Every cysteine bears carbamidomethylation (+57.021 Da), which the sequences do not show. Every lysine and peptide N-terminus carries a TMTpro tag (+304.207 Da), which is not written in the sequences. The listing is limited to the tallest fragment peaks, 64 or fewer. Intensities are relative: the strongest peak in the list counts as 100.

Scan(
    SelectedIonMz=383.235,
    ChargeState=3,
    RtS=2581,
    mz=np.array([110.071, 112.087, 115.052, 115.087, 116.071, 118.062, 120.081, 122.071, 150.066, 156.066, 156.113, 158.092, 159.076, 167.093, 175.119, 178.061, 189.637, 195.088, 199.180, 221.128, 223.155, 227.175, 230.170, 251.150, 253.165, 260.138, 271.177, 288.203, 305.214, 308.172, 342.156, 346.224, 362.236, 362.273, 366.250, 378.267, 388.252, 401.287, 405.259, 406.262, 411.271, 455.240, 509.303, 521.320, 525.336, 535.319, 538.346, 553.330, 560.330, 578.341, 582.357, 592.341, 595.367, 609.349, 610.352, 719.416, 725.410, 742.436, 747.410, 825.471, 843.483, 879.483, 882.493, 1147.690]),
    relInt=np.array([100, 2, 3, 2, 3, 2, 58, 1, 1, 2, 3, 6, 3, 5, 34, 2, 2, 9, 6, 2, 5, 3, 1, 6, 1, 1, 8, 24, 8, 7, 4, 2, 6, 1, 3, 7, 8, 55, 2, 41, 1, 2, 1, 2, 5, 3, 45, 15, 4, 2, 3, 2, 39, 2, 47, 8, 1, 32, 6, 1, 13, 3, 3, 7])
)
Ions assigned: 175.119 y1, 288.203 y2, 401.287 y3, 538.346 y4, 595.367 y5, 742.436 y6, 406.262 b1, 553.330 b2, 610.352 b3, 747.410 b4, 158.092 y1-NH3, 271.177 y2-NH3, 521.320 y4-NH3, 578.341 y5-NH3, 725.410 y6-NH3, 535.319 b2-H2O, 592.341 b3-H2O, 378.267 a1, 525.336 a2, 582.357 a3, 719.416 a4, 1147.690 p, 167.093 internal GH-CO, 195.088 internal GH, 199.180 internal LL-CO, 223.155 internal HL-CO, 227.175 internal LL, 251.150 internal HL, 308.172 internal GHL, 342.156 internal FGH, 455.240 internal FGHL, 110.071 imm. H, 112.087 imm. R-NH3, 120.081 imm. F, 305.214 tag ion
First choice: TFGHLLR
ID confidence: very high, 99%
Close rivals: none close
PTMs: only the fixed ones; Molecular formula: C47[13C]7H87N13[15N]2O12; Theoretical neutral mass: 1146.6834 Da; Explained intensity: 88%; Bonds covered: 6 of 6; Taxon: Rattus norvegicus

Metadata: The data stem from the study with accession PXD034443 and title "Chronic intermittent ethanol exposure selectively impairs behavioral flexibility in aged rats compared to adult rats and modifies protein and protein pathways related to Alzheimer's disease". The sample under study is from Rattus norvegicus. Recorded for this sample: material: hippocampus; time: aged (70 weeks old at start); tmt mix: ethanol gavage and water gavage rats; fraction: 15. Digestion: trypsin. Instrument | Q Exactive HF.